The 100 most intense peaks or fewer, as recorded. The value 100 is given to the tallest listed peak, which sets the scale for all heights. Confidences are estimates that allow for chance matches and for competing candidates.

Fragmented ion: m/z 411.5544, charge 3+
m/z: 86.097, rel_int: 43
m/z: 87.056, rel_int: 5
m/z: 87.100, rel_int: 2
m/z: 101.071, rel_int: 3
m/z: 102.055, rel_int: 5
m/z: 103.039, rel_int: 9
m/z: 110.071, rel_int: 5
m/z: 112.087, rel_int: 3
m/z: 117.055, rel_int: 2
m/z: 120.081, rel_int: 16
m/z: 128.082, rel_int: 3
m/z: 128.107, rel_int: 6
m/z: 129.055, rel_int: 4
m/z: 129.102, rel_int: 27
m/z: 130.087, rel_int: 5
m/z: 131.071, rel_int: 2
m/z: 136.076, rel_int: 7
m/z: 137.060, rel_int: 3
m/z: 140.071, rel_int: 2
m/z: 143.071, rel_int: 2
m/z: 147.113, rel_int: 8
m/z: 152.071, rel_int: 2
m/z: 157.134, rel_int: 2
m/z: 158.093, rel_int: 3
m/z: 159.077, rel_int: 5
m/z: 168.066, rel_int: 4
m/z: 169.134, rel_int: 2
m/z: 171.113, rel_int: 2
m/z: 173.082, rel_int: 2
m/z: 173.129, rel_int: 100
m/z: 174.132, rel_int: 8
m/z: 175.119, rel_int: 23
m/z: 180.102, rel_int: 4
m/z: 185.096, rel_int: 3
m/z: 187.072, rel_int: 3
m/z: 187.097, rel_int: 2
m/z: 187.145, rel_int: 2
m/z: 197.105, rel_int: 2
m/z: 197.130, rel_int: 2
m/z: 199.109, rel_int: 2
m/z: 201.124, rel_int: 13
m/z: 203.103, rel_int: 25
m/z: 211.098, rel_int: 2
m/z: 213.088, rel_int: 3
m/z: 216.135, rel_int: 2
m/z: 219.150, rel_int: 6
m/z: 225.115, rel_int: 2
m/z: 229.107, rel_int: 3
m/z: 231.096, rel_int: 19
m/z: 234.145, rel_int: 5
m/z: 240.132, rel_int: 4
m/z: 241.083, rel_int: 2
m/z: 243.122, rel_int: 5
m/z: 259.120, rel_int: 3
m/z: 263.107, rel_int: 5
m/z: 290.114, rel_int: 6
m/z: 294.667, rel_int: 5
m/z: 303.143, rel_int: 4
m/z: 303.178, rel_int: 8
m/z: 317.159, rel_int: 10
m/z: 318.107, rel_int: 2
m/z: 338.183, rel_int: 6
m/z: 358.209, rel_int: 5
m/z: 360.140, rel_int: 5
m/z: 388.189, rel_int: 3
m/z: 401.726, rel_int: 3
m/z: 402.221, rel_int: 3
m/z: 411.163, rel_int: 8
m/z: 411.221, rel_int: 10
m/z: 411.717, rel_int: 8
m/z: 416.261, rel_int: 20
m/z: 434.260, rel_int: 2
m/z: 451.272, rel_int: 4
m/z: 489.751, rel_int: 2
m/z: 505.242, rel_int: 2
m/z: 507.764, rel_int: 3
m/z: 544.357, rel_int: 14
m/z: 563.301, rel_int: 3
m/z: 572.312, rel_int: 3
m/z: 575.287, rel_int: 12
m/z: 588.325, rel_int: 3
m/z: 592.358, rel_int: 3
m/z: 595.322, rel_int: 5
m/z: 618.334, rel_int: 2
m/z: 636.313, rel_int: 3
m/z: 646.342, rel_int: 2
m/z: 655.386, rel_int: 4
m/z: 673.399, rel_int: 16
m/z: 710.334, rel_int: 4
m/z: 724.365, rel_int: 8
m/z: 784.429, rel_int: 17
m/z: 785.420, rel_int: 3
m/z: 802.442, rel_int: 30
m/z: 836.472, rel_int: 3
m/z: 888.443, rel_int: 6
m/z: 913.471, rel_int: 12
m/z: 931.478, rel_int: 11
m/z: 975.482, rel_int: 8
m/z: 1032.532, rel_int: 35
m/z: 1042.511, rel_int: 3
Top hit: SITEEEKLQR
Probability: 99%
Other contenders: nothing close
Modified residues: none | Calculated mass: 1231.6408 Da | Mass error: +0.4 ppm | Intensity explained: 56% | Protein match: Ribosomal RNA-processing protein 14 (RRP14, P36080) | Protein positions: 161-170 | Species: Saccharomyces cerevisiae
Matched peaks: a2 173.129, immonium L/I 86.097, y8 1032.532, y6 802.442, internal-TE-CO 203.103, y1 175.119, y3 416.261, internal-TE 231.096, y6-H2O 784.429, y5 673.399, y4 544.357, b2 201.124, y7-H2O 913.471, y7 931.478, y2 303.178, a2 isotope 174.132, internal-TEE 360.140, immonium E 102.055, y5-H2O 655.386, immonium R-NH3 112.087, y8-H2O 2+ 507.764, internal-TE-H2O 213.088, y1-NH3 158.093, immonium Q 101.071, y6 2+ 401.726, y6-NH3 785.420, immonium L/I isotope 87.100

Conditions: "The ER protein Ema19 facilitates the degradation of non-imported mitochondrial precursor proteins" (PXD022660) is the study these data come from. Species listed for the study: Chlamydomonas reinhardtii and Saccharomyces cerevisiae. The protein sample was treated with trypsin for digestion. Spectra from Q Exactive HF. Where isotope peaks gave a fragment's charge, it was converted to its singly charged m/z.